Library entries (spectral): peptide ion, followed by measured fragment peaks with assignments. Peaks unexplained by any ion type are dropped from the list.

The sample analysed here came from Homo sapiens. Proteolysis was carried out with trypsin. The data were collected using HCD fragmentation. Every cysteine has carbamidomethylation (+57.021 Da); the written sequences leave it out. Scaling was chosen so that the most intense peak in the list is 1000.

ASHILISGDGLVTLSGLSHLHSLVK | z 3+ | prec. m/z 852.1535
110.072 = 216 = Imm-H; 223.156 = 107 = int HI-CO; 246.182 = 92 = y2; 251.151 = 109 = int HI; 278.126 = 269 = b3-H2O
296.136 = 1000 = b3; 381.225 = 204 = b8-H2O++; 409.220 = 626 = b4; 446.299 = 139 = y4; 522.304 = 557 = b5
583.360 = 187 = y5; 623.843 = 97 = b13-H2O++; 635.389 = 293 = b6; 696.428 = 109 = y6; 722.419 = 97 = b7
830.988 = 120 = y16++; 833.498 = 116 = y7; 917.014 = 146 = y18++; 920.530 = 208 = y8; 951.503 = 238 = b10
960.528 = 357 = y19++; 1017.080 = 316 = y20++; 1064.587 = 190 = b11; 1065.105 = 91 = y21-NH3++; 1073.615 = 326 = y21++
1090.641 = 297 = y10; 1130.173 = 130 = y22++; 1163.651 = 96 = b12; 1177.665 = 369 = y11; 1290.761 = 168 = y12
1391.817 = 283 = y13; 1490.877 = 118 = y14
ID confidence: 99%

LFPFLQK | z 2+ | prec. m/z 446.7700
120.081 = 713 = Imm-F; 129.103 = 63 = y1-H2O; 130.087 = 26 = y1-NH3; 147.113 = 34 = y1; 217.134 = 192 = int FP-CO
233.165 = 786 = a2; 242.150 = 66 = int LQ; 245.129 = 248 = int FP; 257.162 = 81 = y2-H2O; 258.145 = 141 = y2-NH3
261.160 = 138 = b2; 275.172 = 139 = y2; 316.693 = 393 = y5++; 358.214 = 145 = b3; 388.257 = 232 = y3
390.228 = 36 = y6++; 486.273 = 112 = int PFLQ; 535.326 = 173 = y4; 632.378 = 1000 = y5
ID confidence: 98%

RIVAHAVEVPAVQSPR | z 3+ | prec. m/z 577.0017
110.072 = 177 = Imm-H; 169.098 = 74 = int PA; 440.299 = 169 = b4; 487.264 = 75 = y4; 586.332 = 107 = y5
648.394 = 102 = b6; 657.369 = 117 = y6; 754.422 = 1000 = y7; 853.490 = 112 = y8; 876.507 = 160 = b8
975.578 = 75 = b9; 982.542 = 156 = y9
ID confidence: 99%

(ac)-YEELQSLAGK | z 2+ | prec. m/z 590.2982
102.054 = 31 = Imm-E; 129.102 = 72 = y1-H2O; 136.076 = 286 = Imm-Y; 147.112 = 73 = y1; 178.086 = 1000 = a1
204.134 = 151 = y2; 242.148 = 41 = int LQ; 275.171 = 213 = y3; 307.128 = 421 = a2; 317.113 = 91 = b2-H2O
329.181 = 38 = int LQS; 335.124 = 326 = b2; 371.190 = 36 = int ELQ; 388.255 = 86 = y4; 458.222 = 41 = int ELQS
464.166 = 277 = b3; 475.287 = 225 = y5; 577.253 = 57 = b4; 581.292 = 50 = prec-H2O++; 585.331 = 34 = y6-H2O
586.319 = 113 = y6-NH3; 603.346 = 209 = y6; 705.302 = 31 = b5; 716.429 = 317 = y7; 792.340 = 43 = b6
827.459 = 79 = y8-H2O; 845.471 = 625 = y8; 974.514 = 351 = y9
ID confidence: 99%